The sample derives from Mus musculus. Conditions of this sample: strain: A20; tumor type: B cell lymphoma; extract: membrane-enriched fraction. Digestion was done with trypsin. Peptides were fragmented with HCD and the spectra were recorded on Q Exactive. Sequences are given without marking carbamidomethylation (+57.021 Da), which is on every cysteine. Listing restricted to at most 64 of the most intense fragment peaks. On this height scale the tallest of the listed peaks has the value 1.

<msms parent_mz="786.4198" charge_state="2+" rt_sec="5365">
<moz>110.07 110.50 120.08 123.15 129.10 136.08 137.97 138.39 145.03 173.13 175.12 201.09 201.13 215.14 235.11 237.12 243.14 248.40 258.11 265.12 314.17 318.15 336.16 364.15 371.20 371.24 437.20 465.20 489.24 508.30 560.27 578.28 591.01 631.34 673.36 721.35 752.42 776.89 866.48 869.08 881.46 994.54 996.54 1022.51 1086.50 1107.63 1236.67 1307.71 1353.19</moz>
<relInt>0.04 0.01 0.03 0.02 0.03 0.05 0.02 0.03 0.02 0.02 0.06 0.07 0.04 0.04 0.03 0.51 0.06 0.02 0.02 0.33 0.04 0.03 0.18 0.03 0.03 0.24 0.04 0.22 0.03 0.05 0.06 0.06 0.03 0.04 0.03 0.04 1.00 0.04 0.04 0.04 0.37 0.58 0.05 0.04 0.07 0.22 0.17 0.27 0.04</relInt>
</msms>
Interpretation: TYAEILEPFHPVR (high)
Formula: C74H110N18O20
Theoretical neutral mass: 1570.8144 Da
Intensity explained: 87%
Backbone bonds with an ion: 9 of 12
Species: Mus musculus
Neutral mass: 1570.825 Da
Interpreted peaks:
- Imm-H, 110.07
- Imm-F, 120.08
- Imm-Y, 136.08
- y1, 175.12
- internal-AE, 201.09
- internal-EI-CO, 215.14
- internal-YA, 235.11
- a2, 237.12
- internal-EI, 243.14
- b2, 265.12
- internal-AEI, 314.17
- b3-H2O, 318.15
- b3, 336.16
- internal-YAE, 364.15
- y3, 371.24
- a4, 437.20
- b4, 465.20
- y4, 508.30
- b5-H2O, 560.27
- b5, 578.28
- b6-H2O, 673.36
- y6, 752.42
- y7, 881.46
- y8, 994.54
- y9, 1107.63
- y10, 1236.67
- y11, 1307.71